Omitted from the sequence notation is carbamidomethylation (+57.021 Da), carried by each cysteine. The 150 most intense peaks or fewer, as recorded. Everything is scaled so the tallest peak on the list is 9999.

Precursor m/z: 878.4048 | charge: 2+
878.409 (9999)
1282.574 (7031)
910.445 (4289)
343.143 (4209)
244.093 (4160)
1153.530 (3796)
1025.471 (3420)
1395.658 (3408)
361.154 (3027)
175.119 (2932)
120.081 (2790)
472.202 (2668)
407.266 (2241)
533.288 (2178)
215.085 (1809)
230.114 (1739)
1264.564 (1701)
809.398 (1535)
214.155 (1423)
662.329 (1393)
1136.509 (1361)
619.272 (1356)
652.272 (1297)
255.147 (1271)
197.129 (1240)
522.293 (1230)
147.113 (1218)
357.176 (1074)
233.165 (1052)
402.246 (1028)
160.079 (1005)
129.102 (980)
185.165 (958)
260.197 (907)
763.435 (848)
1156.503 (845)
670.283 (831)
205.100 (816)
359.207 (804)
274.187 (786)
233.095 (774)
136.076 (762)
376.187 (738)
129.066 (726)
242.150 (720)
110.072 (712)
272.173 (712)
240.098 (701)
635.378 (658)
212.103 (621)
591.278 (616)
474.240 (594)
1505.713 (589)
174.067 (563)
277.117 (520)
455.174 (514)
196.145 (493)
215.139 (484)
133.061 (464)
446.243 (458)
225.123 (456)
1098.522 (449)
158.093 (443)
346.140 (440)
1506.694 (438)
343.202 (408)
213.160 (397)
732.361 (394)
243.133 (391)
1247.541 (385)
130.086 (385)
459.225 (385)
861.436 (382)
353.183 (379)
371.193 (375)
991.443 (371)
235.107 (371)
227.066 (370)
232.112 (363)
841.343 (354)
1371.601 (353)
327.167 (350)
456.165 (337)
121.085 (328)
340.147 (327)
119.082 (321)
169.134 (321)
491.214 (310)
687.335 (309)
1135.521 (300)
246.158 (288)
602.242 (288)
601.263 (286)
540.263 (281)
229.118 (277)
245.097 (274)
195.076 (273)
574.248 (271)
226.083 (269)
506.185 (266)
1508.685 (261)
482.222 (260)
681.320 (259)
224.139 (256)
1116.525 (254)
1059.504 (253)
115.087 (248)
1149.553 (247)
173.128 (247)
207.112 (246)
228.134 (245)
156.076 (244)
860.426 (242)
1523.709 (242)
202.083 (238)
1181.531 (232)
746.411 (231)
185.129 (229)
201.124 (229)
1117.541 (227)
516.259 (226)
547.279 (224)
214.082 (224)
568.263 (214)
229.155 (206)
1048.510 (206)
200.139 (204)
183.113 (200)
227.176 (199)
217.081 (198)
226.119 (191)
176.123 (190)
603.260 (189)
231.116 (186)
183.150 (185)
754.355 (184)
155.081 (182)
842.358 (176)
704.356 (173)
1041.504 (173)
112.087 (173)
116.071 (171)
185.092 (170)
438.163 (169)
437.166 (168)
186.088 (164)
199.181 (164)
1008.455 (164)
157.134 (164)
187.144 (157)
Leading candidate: MTQIEQDTFEMQVR
Estimated confidence: 0.99
PTMs: none | Theoretical neutral mass: 1754.7968 Da | Bonds covered: 12 of 13 | Precursor neutral mass: 1754.795 Da
Assigned peaks:
parent^2+: 878.409
y10: 1282.574
y7: 910.445
b3-H2O: 343.143
int QD: 244.093
y9: 1153.530
y8: 1025.471
y11: 1395.658
b3: 361.154
y1: 175.119
Imm-F: 120.081
y4: 533.288
b2-H2O: 215.085
int TQ: 230.114
y10-H2O: 1264.564
y6: 809.398
int QI-CO: 214.155
y5: 662.329
y9-NH3: 1136.509
y3: 402.246
a2: 205.100
y2: 274.187
b2: 233.095
int QI: 242.150
int TQ-H2O: 212.103
b4: 474.240
y12-H2O: 1505.713
int FE: 277.117
int IE-CO: 215.139
a4: 446.243
int IE-H2O: 225.123
y1-NH3: 158.093
y12-NH3: 1506.694
int IE: 243.133
int QIE-H2O: 353.183
int QIE: 371.193
Imm-F 13C: 121.085
y9-H2O: 1135.521
int QD 13C: 245.097
int QV: 228.134
y12: 1523.709
y4-NH3: 516.259
y9-H2O^2+: 568.263
int QV-CO: 200.139
int DT: 217.081
y1 13C: 176.123
int TQ 13C: 231.116
Imm-R-NH3: 112.087
y8-NH3: 1008.455

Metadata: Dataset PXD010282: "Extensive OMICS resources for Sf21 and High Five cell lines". The study covers Spodoptera frugiperda and Trichoplusia ni. Cleaved with trypsin. Fragments with a clear isotope pattern were recalculated as singly charged ions.